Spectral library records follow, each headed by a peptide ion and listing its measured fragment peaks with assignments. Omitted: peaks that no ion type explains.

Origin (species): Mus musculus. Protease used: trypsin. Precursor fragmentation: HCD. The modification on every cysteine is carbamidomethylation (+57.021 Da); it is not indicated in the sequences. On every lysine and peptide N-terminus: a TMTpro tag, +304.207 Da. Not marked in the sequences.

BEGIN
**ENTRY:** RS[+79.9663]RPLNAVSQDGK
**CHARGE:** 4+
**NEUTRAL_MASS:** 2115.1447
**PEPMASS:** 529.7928
m/z;Intensity;Annotation
216.097;0.12;int SQ
226.163;0.12;y1 2+
254.674;0.10;y2 2+
305.214;0.38;intact tag
367.211;0.09;y4-H2O 2+
370.203;0.37;b6 3+
372.189;0.13;int NAVS
392.245;0.08;b4-H3PO4 2+
393.881;0.28;b7 3+
451.319;0.61;y1
505.812;0.35;b6-H3PO4 2+
508.340;1.00;y2
541.330;0.30;b7-H3PO4 2+
554.800;0.66;b6 2+
590.318;0.77;b7 2+
590.863;0.19;b8-H3PO4 2+
605.356;0.09;y3-H2O
623.367;0.82;y3
634.380;0.13;b9-H3PO4 2+
639.852;0.17;b8 2+
640.354;0.18;b8 2+ M+1
674.363;0.25;b9-H2O 2+
734.399;0.28;y4-NH3
838.455;0.11;y5
END
ID confidence: almost certain

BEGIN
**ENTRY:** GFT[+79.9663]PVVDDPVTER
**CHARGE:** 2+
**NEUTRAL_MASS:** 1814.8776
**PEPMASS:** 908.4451
m/z;Intensity;Annotation
175.118;0.09;y1
231.097;0.02;int TE
280.165;0.01;int PVT-H2O
298.175;0.02;int PVT
304.161;0.02;y2
305.214;0.04;intact tag
312.155;0.01;int DPV
362.235;0.06;b1
388.182;0.03;y3-NH3
405.208;0.02;y3
481.308;0.04;a2
509.303;0.06;b2
526.249;0.02;int PVVDD
583.318;0.04;y5-H2O
584.303;0.05;y5-NH3
592.340;0.34;b3-H3PO4
601.329;1.00;y5
716.355;0.13;y6
788.462;0.02;b5-H3PO4
831.381;0.02;y7
859.455;0.22;parent-H3PO4 2+
887.526;0.02;b6-H3PO4
930.450;0.03;y8
1002.555;0.03;b7-H3PO4
1117.582;0.08;b8-H3PO4
1126.571;0.22;y10
1209.609;0.02;y11-H3PO4
END
ID confidence: almost certain

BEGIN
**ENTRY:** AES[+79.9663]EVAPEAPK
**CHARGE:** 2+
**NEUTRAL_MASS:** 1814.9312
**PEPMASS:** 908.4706
m/z;Intensity;Annotation
227.102;0.03;int PE
298.139;0.05;int APE
305.214;0.14;intact tag
348.256;0.07;a1
376.251;0.21;b1
451.319;0.13;y1
477.298;0.04;a2
505.293;0.15;b2
548.371;1.00;y2
574.314;0.16;b3-H3PO4
601.398;0.02;y3-H2O
619.408;0.31;y3
703.356;0.31;b4-H3PO4
730.440;0.03;y4-H2O
748.451;0.03;y4
801.329;0.02;b4
802.425;0.32;b5-H3PO4
827.494;0.03;y5-H2O
845.503;0.61;y5
859.482;0.43;parent-H3PO4 2+
872.407;0.06;a5
873.461;0.48;b6-H3PO4
900.401;0.09;b5
916.540;0.15;y6
971.437;0.10;b6
1015.607;0.03;y7
1099.556;0.15;b8-H3PO4
1170.593;0.17;b9-H3PO4
1197.533;0.02;b8
END
ID confidence: almost certain